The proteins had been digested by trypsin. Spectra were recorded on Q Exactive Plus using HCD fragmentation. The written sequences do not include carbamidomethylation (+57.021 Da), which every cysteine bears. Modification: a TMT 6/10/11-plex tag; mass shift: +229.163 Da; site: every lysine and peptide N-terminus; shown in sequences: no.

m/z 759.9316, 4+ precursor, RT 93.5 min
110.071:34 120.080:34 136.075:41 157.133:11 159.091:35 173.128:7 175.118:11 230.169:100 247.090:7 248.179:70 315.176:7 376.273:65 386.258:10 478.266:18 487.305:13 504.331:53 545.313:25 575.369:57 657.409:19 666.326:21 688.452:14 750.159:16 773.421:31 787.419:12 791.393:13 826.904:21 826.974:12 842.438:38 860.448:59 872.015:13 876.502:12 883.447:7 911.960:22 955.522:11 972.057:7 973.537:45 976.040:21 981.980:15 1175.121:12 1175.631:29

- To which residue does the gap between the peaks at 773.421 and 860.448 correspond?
  They sit 87.027 apart, and that matches serine (S) (residue mass 87.032).

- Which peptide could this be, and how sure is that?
  SLDLDSIIAEVKAQYEDIAQK
Certainty: 99%

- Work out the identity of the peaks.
  230.169 = cleaved tag; 376.273 = y1; 860.448 = b6; 575.369 = y3; 504.331 = y2; 973.537 = b7; 136.075 = Imm-Y; 842.438 = b6-H2O; 773.421 = b5; 1175.631 = b17++ M+1; 545.313 = b3; 976.040 = y13++; 657.409 = internal AEVK; 688.452 = y4; 487.305 = y2-NH3; 872.015 = b12++; 1175.121 = b17++; 955.522 = b7-H2O

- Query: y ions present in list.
  y1, y2, y3, y4 and y13.

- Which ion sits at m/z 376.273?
  m/z 376.273 = y1; the last residue (K), charge 1+.